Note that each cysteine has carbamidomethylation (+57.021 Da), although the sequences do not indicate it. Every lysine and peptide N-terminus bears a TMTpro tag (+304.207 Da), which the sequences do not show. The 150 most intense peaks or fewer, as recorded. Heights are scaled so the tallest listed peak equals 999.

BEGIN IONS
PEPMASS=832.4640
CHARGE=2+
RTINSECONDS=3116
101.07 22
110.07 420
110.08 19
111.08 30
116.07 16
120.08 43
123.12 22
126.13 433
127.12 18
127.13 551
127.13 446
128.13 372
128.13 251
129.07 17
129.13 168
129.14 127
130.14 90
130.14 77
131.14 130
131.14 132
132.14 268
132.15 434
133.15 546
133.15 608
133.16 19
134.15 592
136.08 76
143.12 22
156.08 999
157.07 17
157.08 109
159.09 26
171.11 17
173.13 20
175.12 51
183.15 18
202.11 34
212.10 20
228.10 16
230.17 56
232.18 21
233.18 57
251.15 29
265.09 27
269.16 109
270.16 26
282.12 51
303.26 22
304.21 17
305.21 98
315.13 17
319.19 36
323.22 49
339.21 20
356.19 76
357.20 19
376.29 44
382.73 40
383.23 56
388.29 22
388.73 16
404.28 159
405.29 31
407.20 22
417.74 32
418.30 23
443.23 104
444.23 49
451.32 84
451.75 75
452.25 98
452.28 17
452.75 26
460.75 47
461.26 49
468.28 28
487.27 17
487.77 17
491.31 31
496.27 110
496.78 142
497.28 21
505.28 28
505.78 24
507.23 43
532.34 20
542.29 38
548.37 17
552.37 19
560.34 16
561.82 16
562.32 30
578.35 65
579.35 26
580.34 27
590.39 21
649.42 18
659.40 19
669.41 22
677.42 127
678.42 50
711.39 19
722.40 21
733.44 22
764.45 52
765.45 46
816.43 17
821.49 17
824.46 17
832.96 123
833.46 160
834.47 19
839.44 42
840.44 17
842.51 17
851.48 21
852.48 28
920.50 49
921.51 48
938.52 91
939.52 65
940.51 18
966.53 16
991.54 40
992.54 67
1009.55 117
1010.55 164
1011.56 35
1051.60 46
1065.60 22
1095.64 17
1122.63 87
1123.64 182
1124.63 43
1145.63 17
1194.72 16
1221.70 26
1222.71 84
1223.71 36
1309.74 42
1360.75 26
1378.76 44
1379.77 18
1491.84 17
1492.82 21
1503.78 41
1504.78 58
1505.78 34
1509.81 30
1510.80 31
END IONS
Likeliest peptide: VSSVSSSALVSSLH
Posterior probability: 0.99
PTMs: only the fixed ones | Molecular formula: C65[13C]7H123N17[15N]2O25 | Error: +1.3 ppm | Matched intensity: 70% | Cleavages seen: 13 of 13 | Source protein: Coatomer subunit gamma-2 (COPG2, Q9UBF2) | Taxon: Homo sapiens | Peptide ends: one end was not made by the enzyme | Order taken from the database: none
Assignments: 156.08: y1; 269.16: y2; 356.19: y3; 443.23: y4; 542.29: y5; 404.28: b1; 491.31: b2; 578.35: b3; 677.42: b4; 764.45: b5; 851.48: b6; 938.52: b7; 1009.55: b8; 1122.63: b9; 1221.70: b10; 251.15: y2-H2O; 560.34: b3-H2O; 659.40: b4-H2O; 920.50: b7-H2O; 991.54: b8-H2O; 376.29: a1; 649.42: a4; 110.07: H immonium; 305.21: whole tag; 126.13: tag reporter; 127.12: tag reporter; 127.13: tag reporter; 127.13: tag reporter; 128.13: tag reporter; 128.13: tag reporter; 129.13: tag reporter; 129.14: tag reporter; 130.14: tag reporter; 130.14: tag reporter; 131.14: tag reporter; 131.14: tag reporter; 132.14: tag reporter; 132.15: tag reporter; 133.15: tag reporter; 133.15: tag reporter; 133.16: tag reporter; 134.15: tag reporter; 111.08: H immonium 13C; 157.08: y1 13C; 270.16: y2 13C; 357.20: y3 13C; 405.29: b1 13C; 444.23: y4 13C; 579.35: b3 13C; 678.42: b4 13C; 765.45: b5 13C; 921.51: b7-H2O 13C; 939.52: b7 13C

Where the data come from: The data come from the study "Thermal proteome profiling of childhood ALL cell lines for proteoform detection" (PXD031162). The sample was sourced from Homo sapiens. Recorded for this sample: material: cells; health: childhood B cell precursor acute lymphoblastic leukemia; extract: soluble protein after heat treatment; fraction: 55. The proteins underwent trypsin digestion. Spectra were acquired by HCD fragmentation; the instrument was Q Exactive HF.